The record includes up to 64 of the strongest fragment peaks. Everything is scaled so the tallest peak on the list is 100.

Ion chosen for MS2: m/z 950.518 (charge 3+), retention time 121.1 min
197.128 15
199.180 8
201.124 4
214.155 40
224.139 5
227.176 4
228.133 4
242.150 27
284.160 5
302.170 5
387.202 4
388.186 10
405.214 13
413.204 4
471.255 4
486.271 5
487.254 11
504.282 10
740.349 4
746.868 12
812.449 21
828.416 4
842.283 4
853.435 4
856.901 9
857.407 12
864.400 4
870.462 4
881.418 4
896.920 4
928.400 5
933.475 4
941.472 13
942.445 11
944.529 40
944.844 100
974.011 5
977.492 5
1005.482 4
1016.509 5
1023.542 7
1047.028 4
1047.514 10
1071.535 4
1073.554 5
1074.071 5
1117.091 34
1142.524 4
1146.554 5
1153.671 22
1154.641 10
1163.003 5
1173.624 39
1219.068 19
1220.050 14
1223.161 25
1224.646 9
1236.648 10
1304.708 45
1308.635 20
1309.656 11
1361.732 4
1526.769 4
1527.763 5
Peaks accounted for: internal PV at 197.13; internal IS at 201.12; a2 at 214.16; b2-H2O at 224.14; b2 at 242.15; internal IST-H2O at 284.16; internal IST at 302.17; b3-H2O at 387.20; b3-NH3 at 388.19; b3 at 405.21; b4-H2O at 486.27; b4-NH3 at 487.25; b4 at 504.28; y7 at 740.35; y13 2+ at 746.87; y8 at 853.44; p-NH3 3+ at 944.84; y9 at 1016.51; y19 2+ at 1073.55; y20 2+ at 1117.09; y21 2+ at 1173.62; y22 2+ at 1223.16; y23 2+ at 1304.71
Peptide: QIYVISTVTRPVPLEHYLFTGNSSK, good, 90%
Modifications: none
Elemental formula: C131H205N33O38
Calculated mass: 2848.5123 Da
Organism: Homo sapiens
Precursor neutral mass: 2848.532 Da

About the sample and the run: Source species: Homo sapiens. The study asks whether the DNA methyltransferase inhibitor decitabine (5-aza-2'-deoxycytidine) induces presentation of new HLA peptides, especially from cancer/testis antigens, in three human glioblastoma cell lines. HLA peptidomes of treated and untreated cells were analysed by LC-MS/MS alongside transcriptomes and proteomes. Fragmentation = HCD.